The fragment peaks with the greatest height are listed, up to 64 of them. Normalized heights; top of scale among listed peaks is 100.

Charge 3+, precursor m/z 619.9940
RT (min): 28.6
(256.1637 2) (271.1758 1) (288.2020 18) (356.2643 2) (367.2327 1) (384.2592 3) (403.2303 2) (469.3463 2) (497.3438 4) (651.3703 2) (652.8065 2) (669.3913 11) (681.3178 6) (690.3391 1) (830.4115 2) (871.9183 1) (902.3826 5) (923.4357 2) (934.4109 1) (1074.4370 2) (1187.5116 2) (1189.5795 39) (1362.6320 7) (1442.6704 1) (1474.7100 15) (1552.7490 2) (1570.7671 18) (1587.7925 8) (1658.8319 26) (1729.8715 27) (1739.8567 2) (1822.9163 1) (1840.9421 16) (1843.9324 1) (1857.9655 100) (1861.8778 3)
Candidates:
  KAALLGDVRDESAEDIR | 0.99
Chemical formula: C77H132N24O29
Precursor error: +0.5 ppm
Matched intensity: 86%
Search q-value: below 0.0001
Source protein: DNA topoisomerase 4 subunit A (parC, O54478)
Protein positions: 295-311
Organism: Caulobacter vibrioides
Measured neutral mass: 1856.960 Da
Order not shown by the fragments: V8-R9, D10-E11, S12-E14, I16-R17
Marked peaks:
  1857.97 prec+
  1189.58 y10+
  1729.87 y16+
  1658.83 y15+
  1570.77 b15+
  288.20 y2+
  1474.71 y13+
  669.39 b7+
  1587.79 y14+
  681.32 y12++
  497.34 b5+
  384.26 b4+
  356.26 a4+
  1552.75 b15-H2O+
  469.35 a5+
  652.81 y11++
  403.23 y3+
  256.16 int AAL
  690.34 y6+
  271.18 b3+
  934.41 y8+
  367.23 b4-NH3+

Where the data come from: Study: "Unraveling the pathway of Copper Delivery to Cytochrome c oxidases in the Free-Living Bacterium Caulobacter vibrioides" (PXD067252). The biological material was derived from Caulobacter vibrioides NA1000. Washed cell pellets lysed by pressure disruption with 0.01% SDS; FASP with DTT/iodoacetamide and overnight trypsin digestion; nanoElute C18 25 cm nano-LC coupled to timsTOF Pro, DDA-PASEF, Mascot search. Sample conditions: strain: NA1000; material: whole cells. Digestion of the proteins employed trypsin. Measurements were performed with timsTOF Pro as the instrument.